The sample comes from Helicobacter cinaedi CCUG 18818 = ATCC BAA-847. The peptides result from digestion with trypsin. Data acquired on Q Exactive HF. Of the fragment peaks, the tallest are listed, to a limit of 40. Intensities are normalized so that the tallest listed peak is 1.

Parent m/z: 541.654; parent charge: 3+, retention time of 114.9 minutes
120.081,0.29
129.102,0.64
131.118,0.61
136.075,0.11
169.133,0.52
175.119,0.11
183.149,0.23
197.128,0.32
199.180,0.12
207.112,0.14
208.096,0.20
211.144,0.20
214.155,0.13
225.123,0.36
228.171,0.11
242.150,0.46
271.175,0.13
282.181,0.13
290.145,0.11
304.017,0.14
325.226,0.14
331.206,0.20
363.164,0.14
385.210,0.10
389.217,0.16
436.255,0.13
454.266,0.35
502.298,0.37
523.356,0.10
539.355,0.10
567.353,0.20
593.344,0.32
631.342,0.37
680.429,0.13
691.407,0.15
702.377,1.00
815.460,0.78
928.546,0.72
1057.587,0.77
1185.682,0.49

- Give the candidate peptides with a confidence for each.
  1) IQPVKEIIAELVRD (confidence 99%)

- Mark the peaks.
    169.133 int. PV-CO
  197.128 int. PV
  214.155 a2
  225.123 b2-NH3
  228.171 int. VK
  242.150 b2
  290.145 y2
  389.217 y3
  454.266 int. PVKE
  502.298 y4
  567.353 int. PVKEI
  593.344 y10(2+)
  631.342 y5
  680.429 int. PVKEII
  691.407 y12(2+)
  702.377 y6
  815.460 y7
  928.546 y8
  1057.587 y9
  1185.682 y10